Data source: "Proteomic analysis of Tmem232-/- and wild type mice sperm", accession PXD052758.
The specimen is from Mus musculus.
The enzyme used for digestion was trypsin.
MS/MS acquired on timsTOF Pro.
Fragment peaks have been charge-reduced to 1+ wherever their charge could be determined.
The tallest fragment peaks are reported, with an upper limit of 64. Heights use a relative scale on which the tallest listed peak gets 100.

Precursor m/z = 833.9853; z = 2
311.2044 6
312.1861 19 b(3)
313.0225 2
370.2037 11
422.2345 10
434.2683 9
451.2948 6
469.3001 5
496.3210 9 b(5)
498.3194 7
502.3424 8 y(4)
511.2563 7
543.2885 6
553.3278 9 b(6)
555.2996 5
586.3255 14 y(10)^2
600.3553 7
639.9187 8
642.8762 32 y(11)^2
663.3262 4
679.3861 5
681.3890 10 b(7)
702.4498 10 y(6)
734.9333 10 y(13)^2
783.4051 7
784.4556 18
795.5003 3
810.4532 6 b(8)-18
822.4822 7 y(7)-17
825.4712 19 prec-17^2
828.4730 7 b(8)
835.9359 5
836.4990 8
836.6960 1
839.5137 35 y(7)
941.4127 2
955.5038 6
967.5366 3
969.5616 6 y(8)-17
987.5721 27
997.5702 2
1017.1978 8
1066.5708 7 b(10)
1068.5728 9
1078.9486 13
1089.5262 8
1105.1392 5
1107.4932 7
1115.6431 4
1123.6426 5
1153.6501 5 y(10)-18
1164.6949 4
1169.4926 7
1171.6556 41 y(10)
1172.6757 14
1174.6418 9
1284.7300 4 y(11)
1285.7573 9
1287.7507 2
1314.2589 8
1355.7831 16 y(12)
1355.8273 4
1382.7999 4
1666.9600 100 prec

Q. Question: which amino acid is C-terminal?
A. R = arginine.

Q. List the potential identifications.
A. TPLALGQFHTVTLLR
Posterior probability: 99%
Alternative assignments: none in contention

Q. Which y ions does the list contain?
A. y4, y6, y7, y10, y11, y12 and y13.

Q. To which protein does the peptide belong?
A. Basement membrane-specific heparan sulfate proteoglycan core protein (Hspg2, Q05793), residues 3068 to 3082.

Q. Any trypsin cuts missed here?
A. Missed cleavages: none.